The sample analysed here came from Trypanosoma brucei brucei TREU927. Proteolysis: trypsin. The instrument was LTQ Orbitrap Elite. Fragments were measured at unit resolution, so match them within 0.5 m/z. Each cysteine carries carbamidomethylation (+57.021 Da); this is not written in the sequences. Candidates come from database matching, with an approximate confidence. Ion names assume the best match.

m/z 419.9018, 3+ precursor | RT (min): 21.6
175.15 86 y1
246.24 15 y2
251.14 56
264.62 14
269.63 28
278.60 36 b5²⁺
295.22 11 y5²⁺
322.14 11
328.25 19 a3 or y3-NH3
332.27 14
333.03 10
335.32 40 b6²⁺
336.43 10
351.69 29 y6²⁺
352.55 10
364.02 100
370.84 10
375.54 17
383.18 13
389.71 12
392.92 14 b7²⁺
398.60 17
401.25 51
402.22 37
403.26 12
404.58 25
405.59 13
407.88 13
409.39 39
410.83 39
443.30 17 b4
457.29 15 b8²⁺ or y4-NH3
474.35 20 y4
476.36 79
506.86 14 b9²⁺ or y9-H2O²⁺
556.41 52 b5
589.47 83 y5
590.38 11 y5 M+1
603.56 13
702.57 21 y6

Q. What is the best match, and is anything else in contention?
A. RAQSILDEVAR
Estimated confidence: very high, 99%

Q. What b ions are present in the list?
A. b4, b5, b6 and b7.

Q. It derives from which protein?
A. Mitochondrial SSU ribosomal protein (Tb11.02.0130, Q386Q7), residues 166 to 176.